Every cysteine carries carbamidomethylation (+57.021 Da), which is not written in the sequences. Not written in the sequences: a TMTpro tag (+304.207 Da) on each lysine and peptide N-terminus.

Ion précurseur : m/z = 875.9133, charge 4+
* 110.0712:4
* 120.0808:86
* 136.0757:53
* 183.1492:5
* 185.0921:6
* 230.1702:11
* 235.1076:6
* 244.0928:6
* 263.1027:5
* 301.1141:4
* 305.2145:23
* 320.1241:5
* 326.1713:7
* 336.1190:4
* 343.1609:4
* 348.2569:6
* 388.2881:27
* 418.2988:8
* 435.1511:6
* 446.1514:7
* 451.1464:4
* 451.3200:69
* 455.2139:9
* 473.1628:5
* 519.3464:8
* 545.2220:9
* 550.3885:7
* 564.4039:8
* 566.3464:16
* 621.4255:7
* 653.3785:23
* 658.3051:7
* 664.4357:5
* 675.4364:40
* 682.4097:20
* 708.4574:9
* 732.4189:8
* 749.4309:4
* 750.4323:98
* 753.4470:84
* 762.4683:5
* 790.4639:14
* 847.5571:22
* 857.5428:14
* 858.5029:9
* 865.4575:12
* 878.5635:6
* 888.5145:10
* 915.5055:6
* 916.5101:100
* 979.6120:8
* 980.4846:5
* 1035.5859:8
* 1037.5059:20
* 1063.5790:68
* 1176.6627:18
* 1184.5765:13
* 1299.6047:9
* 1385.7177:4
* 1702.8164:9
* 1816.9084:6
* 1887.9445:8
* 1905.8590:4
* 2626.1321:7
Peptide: LTYAYFIGGDAGDAFDGYDFGDDPSDK (0.99)
Modified residues: only the fixed ones; Calculated mass: 3499.6229 Da; Intensity explained: 73%; Cleavages seen: 16 of 26; Organism: Rattus norvegicus; Stretches of unproven order: G8-Y18
Peak annotations:
imm. F 120.0808
imm. Y 136.0757
internal PS 185.0921
internal YA 235.1076
internal GDA 244.0928
internal FD 263.1027
internal GGDA 301.1141
whole tag 305.2145
internal FDG 320.1241
internal DGY 336.1190
internal IGGD 343.1609
b1 418.2988
internal DFGD 435.1511
internal DGYD 451.1464
y1 451.3200
b2 519.3464
y2 566.3464
y3 653.3785
b3 682.4097
y4-H2O 732.4189
y4 750.4323
b4 753.4470
y5 865.4575
a5 888.5145
b5 916.5101
y6 980.4846
a6 1035.5859
y7 1037.5059
b6 1063.5790
b7 1176.6627
y8 1184.5765
y9 1299.6047

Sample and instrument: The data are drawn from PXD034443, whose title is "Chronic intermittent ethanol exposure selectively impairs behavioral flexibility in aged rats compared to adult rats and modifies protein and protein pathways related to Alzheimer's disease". Organism: Rattus norvegicus. Sample conditions: material: hippocampus; time: young adult (8 weeks old at start); tmt mix: ethanol gavage and water gavage rats; fraction: 23. Cleavage enzyme: trypsin. Spectra were acquired on Q Exactive HF.